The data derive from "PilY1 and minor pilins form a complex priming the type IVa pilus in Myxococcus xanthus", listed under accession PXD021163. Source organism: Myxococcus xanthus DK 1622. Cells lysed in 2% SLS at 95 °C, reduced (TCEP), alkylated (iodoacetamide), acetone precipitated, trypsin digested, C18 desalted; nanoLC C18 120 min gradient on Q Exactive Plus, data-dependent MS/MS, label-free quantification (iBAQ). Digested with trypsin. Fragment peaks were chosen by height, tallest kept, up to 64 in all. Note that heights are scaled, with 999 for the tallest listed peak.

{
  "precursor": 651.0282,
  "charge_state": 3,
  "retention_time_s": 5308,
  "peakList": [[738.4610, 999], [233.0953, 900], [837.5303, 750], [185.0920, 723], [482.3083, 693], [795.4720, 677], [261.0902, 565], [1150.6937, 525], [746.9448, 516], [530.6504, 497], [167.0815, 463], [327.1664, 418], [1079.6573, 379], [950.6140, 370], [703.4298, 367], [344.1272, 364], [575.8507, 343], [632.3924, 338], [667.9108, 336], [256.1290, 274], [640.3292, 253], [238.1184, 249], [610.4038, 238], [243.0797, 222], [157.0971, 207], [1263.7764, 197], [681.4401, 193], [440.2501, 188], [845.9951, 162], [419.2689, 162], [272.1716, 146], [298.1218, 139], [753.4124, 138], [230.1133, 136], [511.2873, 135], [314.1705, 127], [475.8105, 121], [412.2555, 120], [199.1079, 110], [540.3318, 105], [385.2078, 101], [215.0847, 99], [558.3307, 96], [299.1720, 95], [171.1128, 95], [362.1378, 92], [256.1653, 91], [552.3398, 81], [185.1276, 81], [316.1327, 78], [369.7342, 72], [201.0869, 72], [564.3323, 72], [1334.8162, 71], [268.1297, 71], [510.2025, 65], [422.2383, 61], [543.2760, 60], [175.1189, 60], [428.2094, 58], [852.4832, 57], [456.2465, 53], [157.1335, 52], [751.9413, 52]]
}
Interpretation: EMTPSAALAEIVGAKPLPR
Reliability: very high
Also possible: none close
Precursor error: +1.0 ppm | Backbone bonds with an ion: 16 of 18 | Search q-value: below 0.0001 | Source protein: DNA topoisomerase domain protein (MXAN_1532, Q1DC39) | Protein's organism: Myxococcus xanthus | Precursor neutral mass: 1950.063 Da
Matched peaks:
y1: 175.1189
y2: 272.1716
y4: 482.3083
y5: 610.4038
y6: 681.4401
y7: 738.4610
y7++: 369.7342
y8: 837.5303
y8++: 419.2689
y9: 950.6140
y9++: 475.8105
y10: 1079.6573
y10++: 540.3318
y11: 1150.6937
y11++: 575.8507
y12: 1263.7764
y12++: 632.3924
y13: 1334.8162
y13++: 667.9108
y14++: 703.4298
y15++: 746.9448
y16++: 795.4720
y16+++: 530.6504
y17++: 845.9951
y17+++: 564.3323
b2: 261.0902
b3: 362.1378
b2-H2O: 243.0797
b3-H2O: 344.1272
a2: 233.0953
internal VG: 157.0971
internal AL-CO: 157.1335
internal PS-H2O: 167.0815
internal TP-CO: 171.1128
internal PS: 185.0920
internal AL: 185.1276
internal TP: 199.1079
internal AE: 201.0869
internal SAA: 230.1133
internal PSA-H2O: 238.1184
internal PSA: 256.1290
internal AAL: 256.1653
internal LAE: 314.1705
internal PSAA: 327.1664
internal ALAE: 385.2078
internal PSAAL: 440.2501
internal PSAALA: 511.2873